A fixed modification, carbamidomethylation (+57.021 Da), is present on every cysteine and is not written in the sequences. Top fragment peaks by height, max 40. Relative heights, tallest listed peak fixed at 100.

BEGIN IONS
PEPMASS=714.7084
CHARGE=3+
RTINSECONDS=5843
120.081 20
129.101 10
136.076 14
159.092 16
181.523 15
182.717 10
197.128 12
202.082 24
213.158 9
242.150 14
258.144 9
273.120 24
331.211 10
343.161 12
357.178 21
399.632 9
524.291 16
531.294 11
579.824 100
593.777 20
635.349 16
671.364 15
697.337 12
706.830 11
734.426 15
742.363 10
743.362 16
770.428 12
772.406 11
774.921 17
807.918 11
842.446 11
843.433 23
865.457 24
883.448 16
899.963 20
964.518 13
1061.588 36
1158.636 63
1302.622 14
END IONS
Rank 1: LQDVLENATPPVMVFVNQK
Confidence: very likely
Calculated monoisotopic mass: 2141.1191 Da | Share of listed intensity explained: 56% | Backbone bonds with an ion: 9 of 18 | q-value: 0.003 | From protein: RNA helicase (TGME49_298020, S8GUE5) | Location: 998-1016 | Species: Toxoplasma gondii
Marked peaks:
120.081 immonium F
129.101 y1-H2O
197.128 internal PV
213.158 internal VL
242.150 b2
258.144 y2-NH3
343.161 internal QDV
357.178 b3
524.291 internal PPVMV
531.294 y9(2+)
579.824 y10(2+)
635.349 y5
734.426 y6
865.457 y7
883.448 b8
964.518 y8
1061.588 y9
1158.636 y10

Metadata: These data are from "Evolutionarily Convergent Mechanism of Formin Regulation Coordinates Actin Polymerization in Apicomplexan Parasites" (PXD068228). Organism: Toxoplasma gondii ME49. Sample conditions: strain: ME49; extract: in-gel tryptic digest. The proteins underwent trypsin digestion. Instrument of acquisition: Orbitrap Eclipse.